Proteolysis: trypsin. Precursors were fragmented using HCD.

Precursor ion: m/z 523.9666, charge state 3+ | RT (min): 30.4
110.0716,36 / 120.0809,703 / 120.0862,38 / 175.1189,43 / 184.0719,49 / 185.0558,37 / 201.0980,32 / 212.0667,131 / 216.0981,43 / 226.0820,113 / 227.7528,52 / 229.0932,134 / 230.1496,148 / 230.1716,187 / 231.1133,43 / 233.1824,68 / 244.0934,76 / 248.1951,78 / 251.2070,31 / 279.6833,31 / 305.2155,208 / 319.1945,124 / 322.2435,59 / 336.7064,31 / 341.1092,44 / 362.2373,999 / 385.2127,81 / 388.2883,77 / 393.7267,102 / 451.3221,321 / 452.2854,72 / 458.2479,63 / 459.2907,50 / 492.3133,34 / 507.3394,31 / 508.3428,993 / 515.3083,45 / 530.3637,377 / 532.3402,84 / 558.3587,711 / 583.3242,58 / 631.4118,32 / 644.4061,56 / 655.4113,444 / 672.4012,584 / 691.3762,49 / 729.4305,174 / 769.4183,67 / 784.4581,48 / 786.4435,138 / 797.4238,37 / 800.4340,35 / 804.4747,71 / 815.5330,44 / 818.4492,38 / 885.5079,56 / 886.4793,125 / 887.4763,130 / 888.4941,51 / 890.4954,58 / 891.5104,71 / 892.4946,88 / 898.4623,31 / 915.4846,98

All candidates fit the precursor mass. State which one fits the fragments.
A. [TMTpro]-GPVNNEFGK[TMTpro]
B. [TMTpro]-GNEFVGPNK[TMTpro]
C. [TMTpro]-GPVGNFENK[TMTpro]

Choice A, [TMTpro]-GPVNNEFGK[TMTpro]. b and y ions with a match: 10 for A, 2 for B and 5 for C.

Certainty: high
Peak identities: 120.0809 -> Imm-F, 201.0980 -> int(NN-CO), 216.0981 -> int(NE-CO), 226.0820 -> int(NE-H2O), 229.0932 -> int(NN), 244.0934 -> int(NE), 305.2155 -> tag ion, 362.2373 -> b1, 451.3221 -> y1, 459.2907 -> b2, 508.3428 -> y2, 530.3637 -> a3, 558.3587 -> b3, 644.4061 -> a4, 655.4113 -> y3, 672.4012 -> b4, 769.4183 -> b5-NH3, 784.4581 -> y4, 786.4435 -> b5, 898.4623 -> b6-NH3, 915.4846 -> b6